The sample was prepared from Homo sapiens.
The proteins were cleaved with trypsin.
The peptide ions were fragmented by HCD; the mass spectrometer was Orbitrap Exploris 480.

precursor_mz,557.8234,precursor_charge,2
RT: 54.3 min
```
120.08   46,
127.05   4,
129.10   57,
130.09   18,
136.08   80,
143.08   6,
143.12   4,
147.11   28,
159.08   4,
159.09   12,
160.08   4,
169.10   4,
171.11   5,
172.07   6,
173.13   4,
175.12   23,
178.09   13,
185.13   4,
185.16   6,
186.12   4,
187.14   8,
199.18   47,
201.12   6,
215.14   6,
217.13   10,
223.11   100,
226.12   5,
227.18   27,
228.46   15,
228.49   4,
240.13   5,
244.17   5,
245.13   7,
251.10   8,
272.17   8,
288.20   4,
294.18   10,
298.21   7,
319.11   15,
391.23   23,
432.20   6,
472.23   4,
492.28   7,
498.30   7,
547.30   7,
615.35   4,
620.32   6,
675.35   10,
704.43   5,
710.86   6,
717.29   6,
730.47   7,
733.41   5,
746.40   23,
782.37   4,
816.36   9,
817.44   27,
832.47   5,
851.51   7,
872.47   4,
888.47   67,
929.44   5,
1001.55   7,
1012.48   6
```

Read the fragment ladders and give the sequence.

For precursor m/z 557.8234 and charge 2+: neutral mass 1113.632 Da.

y ladder (C-terminus first), start = water + proton (19.018):
y1 175.12: +156.10 = R
y2 288.20: +113.08 = L/I
y4 547.30: +259.10 = a gap that could be C + R, or M + Q
y5 675.35: +128.05 = Q
y6 746.40: +71.05 = A
y7 817.44: +71.04 = A
y8 888.47: +71.03 = A
y9 1001.55: +113.08 = L/I
Last y ion to whole peptide (MH+): 113.09 = L/I

b series | from N-terminus | start H+ (1.007):
b2 227.18: +226.17 = a gap consistent with L/I + L/I
b3 298.21: +71.03 = A

These singly charged ions give only part of the sequence: LLAAAQ(259.10 Da)LR. L is written for L/I.

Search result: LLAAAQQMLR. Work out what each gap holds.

QM weighs 259.099, for the gap of 259.10.
Its calculated mass is 1113.633 Da, and the precursor gives 1113.632.

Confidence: near certain, 99%
Peaks accounted for:
175.12	y1
288.20	y2
547.30	y4
675.35	y5
746.40	y6
817.44	y7
888.47	y8
1001.55	y9
227.18	b2
298.21	b3
199.18	a2